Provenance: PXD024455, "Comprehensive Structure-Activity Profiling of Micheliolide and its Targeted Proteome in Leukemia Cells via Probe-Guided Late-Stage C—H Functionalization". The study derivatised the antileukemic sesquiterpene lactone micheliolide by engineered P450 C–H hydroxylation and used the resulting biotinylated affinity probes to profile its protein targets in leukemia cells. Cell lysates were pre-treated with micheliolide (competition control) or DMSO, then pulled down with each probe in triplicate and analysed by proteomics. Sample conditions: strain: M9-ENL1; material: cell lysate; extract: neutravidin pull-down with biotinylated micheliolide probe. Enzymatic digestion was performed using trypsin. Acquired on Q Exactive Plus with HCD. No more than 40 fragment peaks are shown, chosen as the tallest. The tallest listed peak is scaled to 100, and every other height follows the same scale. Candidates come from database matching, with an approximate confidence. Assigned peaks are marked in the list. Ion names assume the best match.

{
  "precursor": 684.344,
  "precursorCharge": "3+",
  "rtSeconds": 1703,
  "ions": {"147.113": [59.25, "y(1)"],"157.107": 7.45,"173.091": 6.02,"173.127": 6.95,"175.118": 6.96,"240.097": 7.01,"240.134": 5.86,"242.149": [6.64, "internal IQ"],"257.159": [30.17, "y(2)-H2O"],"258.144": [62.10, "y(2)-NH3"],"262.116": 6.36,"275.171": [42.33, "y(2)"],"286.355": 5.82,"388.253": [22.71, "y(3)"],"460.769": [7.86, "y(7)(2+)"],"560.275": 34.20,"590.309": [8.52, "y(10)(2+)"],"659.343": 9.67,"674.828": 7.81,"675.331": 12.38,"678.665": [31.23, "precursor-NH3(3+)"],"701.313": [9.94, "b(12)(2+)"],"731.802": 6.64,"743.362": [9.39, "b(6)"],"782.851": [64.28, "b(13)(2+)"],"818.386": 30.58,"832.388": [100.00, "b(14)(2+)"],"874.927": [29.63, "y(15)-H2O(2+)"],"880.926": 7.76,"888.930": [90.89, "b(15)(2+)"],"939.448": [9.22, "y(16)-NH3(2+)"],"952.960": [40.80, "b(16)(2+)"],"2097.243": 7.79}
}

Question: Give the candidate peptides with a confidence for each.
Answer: RQESLEEGSDRNYVIQK
Confidence: confident